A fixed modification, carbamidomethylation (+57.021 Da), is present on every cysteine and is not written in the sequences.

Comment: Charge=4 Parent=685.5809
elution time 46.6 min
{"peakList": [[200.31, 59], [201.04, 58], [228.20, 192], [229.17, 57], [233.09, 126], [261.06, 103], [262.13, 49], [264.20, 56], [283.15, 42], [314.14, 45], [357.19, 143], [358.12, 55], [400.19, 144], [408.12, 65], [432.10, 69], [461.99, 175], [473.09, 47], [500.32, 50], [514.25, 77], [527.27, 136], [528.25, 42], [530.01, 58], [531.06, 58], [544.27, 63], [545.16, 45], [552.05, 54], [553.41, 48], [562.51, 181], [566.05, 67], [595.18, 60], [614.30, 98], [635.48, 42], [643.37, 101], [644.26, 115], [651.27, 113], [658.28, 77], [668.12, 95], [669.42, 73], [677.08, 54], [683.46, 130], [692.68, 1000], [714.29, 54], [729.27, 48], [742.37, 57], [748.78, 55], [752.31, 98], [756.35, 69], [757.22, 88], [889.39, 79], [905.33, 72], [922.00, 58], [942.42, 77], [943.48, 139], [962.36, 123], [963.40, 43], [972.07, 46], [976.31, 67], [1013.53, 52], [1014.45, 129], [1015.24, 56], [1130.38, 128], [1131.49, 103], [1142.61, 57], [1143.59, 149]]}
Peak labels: 692.68 (y11²⁺), 562.51 (y9²⁺), 461.99 (y11³⁺), 400.19 (y3), 683.46 (y11-H2O²⁺), 1130.38 (b9), 962.36 (b7), 644.26 (y10²⁺), 651.27 (y5), 1131.49 (b9 M+1), 752.31 (y6), 514.25 (y4), 905.33 (b6), 432.10 (b3), 595.18 (b4), 742.37 (b5), 748.78 (y12²⁺), 714.29 (a5), 963.40 (b7 M+1)
Best hit: MYHYFYGPALIPYFSHTHNPQR, 99%
PTMs: none; Elemental formula: C131H175N33O31S; Theoretical neutral mass: 2738.2852 Da; Error: +3.4 ppm; Share of listed intensity explained: 45%; Cleavages seen: 14 of 21; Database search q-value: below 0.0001; Source protein: Uncharacterized protein YjdH (yjdH, O31649); Residues: 1-22; Protein's organism: Bacillus subtilis; Order taken from the database: M1-H3, P8-A9, F14-H16, P20-R22

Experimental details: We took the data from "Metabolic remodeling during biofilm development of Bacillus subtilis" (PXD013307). The sample was sourced from Bacillus subtilis subsp. subtilis NCIB 3610 = ATCC 6051 = DSM 10. Conditions of this sample: strain: NCIB 3610; material: pellicle biofilm cells; time: 28 h. Cleaved with trypsin. Spectra were acquired by HCD fragmentation. Fragment masses are of low resolution, good to about 0.5 m/z.